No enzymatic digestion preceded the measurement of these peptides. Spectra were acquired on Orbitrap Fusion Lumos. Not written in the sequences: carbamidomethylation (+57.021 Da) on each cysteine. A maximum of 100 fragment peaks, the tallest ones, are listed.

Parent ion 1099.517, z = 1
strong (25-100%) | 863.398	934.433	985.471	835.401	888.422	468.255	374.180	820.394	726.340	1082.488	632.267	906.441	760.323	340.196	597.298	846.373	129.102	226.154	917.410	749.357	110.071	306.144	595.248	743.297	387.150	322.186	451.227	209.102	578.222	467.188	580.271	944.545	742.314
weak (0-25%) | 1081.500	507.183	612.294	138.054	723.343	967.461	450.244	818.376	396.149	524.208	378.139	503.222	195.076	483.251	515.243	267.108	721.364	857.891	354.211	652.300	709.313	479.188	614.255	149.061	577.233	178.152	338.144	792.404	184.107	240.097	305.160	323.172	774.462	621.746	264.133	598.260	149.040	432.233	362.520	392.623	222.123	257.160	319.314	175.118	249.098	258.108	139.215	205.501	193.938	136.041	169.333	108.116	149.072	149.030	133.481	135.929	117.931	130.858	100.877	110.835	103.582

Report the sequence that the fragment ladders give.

The precursor at m/z 1099.517, charge 1+, has a neutral mass of 1098.510 Da.

y ions in order from the C-terminus, measured from water plus a proton (19.018):
y ion 374.180: +355.162 = a stretch that the mass alone does not identify
y ion 503.222: +129.042 = E
y ion 632.267: +129.045 = E
y ion 760.323: +128.056 = Q
y ion 888.422: +128.099 = K
y ion 985.471: +97.049 = P
Gap between the last y ion and the whole peptide (MH+): 114.05 = N

b ladder as read from the N-terminus, with a proton (1.007) as the base:
b ion 340.196: +339.189 = a stretch that the mass alone does not identify
b ion 468.255: +128.059 = Q
b ion 597.298: +129.043 = E
b ion 726.340: +129.042 = E
b ion 863.398: +137.058 = H
b ion 934.433: +71.035 = A
MH+ minus water minus the last b ion: 147.07 = F

Peptide match NPKQEEHAF; calc. mass 1098.509 Da.

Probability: 0.99
Interpreted peaks:
- 110.071: imm. H
- 184.107: a2
- 209.102: internal-HA
- 226.154: internal-PK
- 240.097: internal-QE-H2O
- 249.098: internal-EH-H2O
- 257.160: internal-KQ
- 258.108: internal-QE
- 267.108: internal-EH
- 338.144: internal-EHA
- 340.196: b3
- 354.211: internal-PKQ
- 374.180: y3
- 378.139: internal-EEH-H2O
- 387.150: internal-QEE
- 396.149: internal-EEH
- 450.244: b4-H2O
- 451.227: b4-NH3
- 467.188: internal-EEHA
- 468.255: b4
- 483.251: internal-PKQE
- 503.222: y4
- 515.243: internal-KQEE
- 524.208: internal-QEEH
- 580.271: b5-NH3
- 597.298: b5
- 612.294: internal-PKQEE
- 614.255: y5-H2O
- 632.267: y5
- 709.313: b6-NH3
- 726.340: b6
- 742.314: y6-H2O
- 743.297: y6-NH3
- 749.357: internal-PKQEEH
- 760.323: y6
- 835.401: a7
- 846.373: b7-NH3
- 863.398: b7
- 888.422: y7
- 906.441: a8
- 917.410: b8-NH3
- 934.433: b8
- 967.461: y8-H2O
- 985.471: y8
- 1081.500: prec-H2O
- 1082.488: prec-NH3